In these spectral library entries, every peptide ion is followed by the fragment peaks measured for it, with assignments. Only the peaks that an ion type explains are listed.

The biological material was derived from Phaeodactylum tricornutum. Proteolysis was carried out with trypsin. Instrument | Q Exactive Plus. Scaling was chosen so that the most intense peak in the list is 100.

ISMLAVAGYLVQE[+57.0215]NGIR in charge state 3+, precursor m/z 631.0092
136.075, 100 [imm Y]
143.118, 22 [internal-AV-CO]
157.133, 25 [internal-LA-CO]
171.112, 6 [internal-AV]
173.128, 22 [a2]
175.119, 45 [y1]
185.128, 24 [internal-LA]
201.123, 23 [b2]
228.134, 18 [internal-VQ]
288.201, 6 [y2]
314.151, 16 [b3-H2O]
316.170, 7 [internal-MLA]
332.163, 17 [b3]
345.224, 9 [y3]
391.199, 7 [internal-VAGY]
403.199, 18 [internal-SMLA]
459.265, 38 [y4]
645.331, 24 [y5]
725.406, 6 [b8-H2O]
756.358, 16 [y6-NH3]
773.388, 97 [y6]
872.457, 66 [y7]
985.547, 27 [y8]
1205.625, 8 [y10]
1276.665, 15 [y11]
P(correct): 90%

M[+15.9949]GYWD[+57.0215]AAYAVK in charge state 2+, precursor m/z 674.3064
129.102, 36 [y1-H2O]
130.086, 20 [y1-NH3]
136.075, 100 [imm Y]
141.065, 12 [b2-CH4SO]
147.112, 36 [y1]
159.091, 29 [imm W]
177.068, 17 [a2]
205.063, 46 [b2]
235.106, 6 [internal-AY]
244.092, 7 [internal-D[+57.0215]A]
246.180, 18 [y2]
304.128, 22 [b3-CH4SO]
306.144, 8 [internal-AAY]
315.129, 14 [internal-D[+57.0215]AA]
317.217, 21 [y3]
340.131, 8 [a3]
359.134, 6 [internal-WD[+57.0215]]
368.126, 48 [b3]
377.179, 8 [internal-AAYA]
430.170, 7 [internal-WD[+57.0215]A]
478.190, 7 [internal-D[+57.0215]AAY]
480.280, 19 [y4]
551.317, 12 [y5]
622.353, 17 [y6]
794.400, 31 [y7]
980.479, 39 [y8]
P(correct): 90%